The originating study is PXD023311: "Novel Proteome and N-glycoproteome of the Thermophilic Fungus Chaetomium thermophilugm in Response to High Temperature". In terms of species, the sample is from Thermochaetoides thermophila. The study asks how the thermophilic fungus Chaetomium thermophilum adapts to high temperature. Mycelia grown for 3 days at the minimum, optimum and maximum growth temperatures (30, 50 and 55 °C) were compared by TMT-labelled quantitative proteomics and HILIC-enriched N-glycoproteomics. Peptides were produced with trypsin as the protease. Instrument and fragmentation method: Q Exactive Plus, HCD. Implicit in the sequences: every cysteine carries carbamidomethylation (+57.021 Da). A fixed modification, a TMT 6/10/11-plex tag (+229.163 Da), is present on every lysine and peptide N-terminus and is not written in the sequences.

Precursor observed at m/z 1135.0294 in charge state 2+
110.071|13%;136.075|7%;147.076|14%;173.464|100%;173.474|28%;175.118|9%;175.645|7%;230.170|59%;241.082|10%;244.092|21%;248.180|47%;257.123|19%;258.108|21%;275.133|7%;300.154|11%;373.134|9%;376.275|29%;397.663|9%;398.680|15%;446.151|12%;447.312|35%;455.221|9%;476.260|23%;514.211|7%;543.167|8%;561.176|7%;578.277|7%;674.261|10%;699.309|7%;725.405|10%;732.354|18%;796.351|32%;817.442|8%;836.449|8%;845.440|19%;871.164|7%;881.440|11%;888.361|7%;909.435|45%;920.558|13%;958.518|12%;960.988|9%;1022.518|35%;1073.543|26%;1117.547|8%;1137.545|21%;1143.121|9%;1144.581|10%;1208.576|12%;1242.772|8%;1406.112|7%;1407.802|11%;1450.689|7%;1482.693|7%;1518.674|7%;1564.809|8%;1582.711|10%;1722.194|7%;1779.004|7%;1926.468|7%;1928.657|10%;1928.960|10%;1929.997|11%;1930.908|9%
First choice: CSTM(ox)AILDAGDSDILADQQ
How sure: secure, 99%
Molecular formula: C89[13C]4H154N23[15N]O37S2
Matched intensity: 41%
Bond coverage: 8 of 18
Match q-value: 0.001
Protein match: 60S ribosomal protein l30-like protein (CTHT_0063820, G0SEI0)
Position in protein: 90-108
Neutral mass: 2268.044 Da
Assignments:
- 147.076: y1
- 230.170: cleaved tag
- 244.092: int. DAG
- 257.123: y2-H2O
- 258.108: y2-NH3
- 275.133: y2
- 300.154: int. LDA
- 373.134: y3-NH3
- 578.277: b3
- 732.354: b5-CH4SO
- 796.351: b5
- 845.440: b6-CH4SO
- 881.440: a6
- 909.435: b6
- 958.518: b7-CH4SO
- 1022.518: b7
- 1073.543: b8-CH4SO
- 1137.545: b8
- 1144.581: b9-CH4SO
- 1208.576: b9